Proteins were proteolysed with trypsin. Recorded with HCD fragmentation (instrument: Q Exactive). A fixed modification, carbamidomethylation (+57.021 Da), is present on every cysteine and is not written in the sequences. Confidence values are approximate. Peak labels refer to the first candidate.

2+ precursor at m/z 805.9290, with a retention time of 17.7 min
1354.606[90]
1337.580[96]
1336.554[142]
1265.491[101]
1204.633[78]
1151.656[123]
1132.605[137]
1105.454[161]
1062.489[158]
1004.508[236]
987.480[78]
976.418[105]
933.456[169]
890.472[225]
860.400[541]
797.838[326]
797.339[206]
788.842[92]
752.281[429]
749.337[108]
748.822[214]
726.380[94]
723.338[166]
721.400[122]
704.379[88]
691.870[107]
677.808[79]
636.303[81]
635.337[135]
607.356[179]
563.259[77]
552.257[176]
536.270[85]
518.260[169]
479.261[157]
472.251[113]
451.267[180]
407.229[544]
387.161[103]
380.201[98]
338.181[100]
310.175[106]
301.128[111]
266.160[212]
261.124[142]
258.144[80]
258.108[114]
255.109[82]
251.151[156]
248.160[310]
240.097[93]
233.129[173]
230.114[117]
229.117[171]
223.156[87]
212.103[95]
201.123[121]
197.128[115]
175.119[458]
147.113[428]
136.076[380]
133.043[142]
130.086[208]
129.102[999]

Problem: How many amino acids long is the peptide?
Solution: Its length is 13 residues.

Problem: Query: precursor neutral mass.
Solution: A neutral mass of 1609.843 Da follows from (m/z − 1.00728) × 2.

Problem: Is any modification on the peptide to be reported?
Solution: Modifications to report: none.

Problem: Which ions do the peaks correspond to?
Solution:
  147.113 y1
  310.175 y2
  407.229 y3
  536.270 y4
  890.472 y7
  1004.508 y8
  1132.605 y9
  635.337 y10(2+)
  691.870 y11(2+)
  229.117 b2
  479.261 b4
  607.356 b5
  721.400 b6
  1204.633 b10
  129.102 y1-18
  130.086 y1-17
  518.260 y4-18
  987.480 y8-17
  704.379 b6-17
  201.123 a2
  451.267 a4
  380.201 int. HKN
  136.076 Imm-Y

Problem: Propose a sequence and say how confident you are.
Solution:
1) VELHKNPEKEPYK, confident
Likely interfering peptide: DRDYSDHPSGGSYR, 2+, precursor 806.34. Ions: y1 175.119, y2 338.181, b3 387.161, y7 723.338, b6 752.281, y8 860.400